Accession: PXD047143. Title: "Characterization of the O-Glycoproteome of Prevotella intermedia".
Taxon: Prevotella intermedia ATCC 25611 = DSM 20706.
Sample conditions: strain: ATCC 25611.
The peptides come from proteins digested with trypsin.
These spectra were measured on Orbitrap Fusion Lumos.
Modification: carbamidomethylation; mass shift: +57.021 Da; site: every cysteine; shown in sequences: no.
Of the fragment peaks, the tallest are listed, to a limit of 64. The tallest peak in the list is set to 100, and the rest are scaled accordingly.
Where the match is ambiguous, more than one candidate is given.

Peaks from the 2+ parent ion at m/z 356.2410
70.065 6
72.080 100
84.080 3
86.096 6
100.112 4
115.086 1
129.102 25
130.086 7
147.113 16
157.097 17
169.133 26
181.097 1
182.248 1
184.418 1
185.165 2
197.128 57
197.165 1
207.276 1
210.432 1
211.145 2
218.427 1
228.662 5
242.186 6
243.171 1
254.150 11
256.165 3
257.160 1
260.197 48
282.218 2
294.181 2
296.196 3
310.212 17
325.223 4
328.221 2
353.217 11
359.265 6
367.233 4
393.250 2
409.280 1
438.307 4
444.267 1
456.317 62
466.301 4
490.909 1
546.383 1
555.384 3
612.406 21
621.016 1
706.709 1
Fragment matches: 147.113: y1+; 260.197: y2+; 359.265: y3+; 456.317: y4+; 228.662: y4++; 555.384: y5+; 612.406: y6+; 157.097: b2+; 256.165: b3+; 353.217: b4+; 130.086: y1-NH3+; 242.186: y2-H2O+; 243.171: y2-NH3+; 438.307: y4-H2O+; 129.102: a2+; 325.223: a4+; 169.133: VP-CO internal; 197.128: VP internal; 254.150: GVP internal; 296.196: VPV internal; 310.212: PVI internal; 409.280: VPVI internal; 70.065: immonium P; 72.080: immonium V; 84.080: immonium K-NH3; 86.096: immonium L/I
Call: VGVPVIK [firm, 99%]
Modifications: none; Calculated monoisotopic mass: 710.4691 Da; Precursor error: -2.3 ppm; Intensity explained: 92%; Backbone bonds with an ion: 6 of 6; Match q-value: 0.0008; Taxon: Prevotella intermedia; Neutral mass: 710.467 Da; Order not fixed by the main ion series: none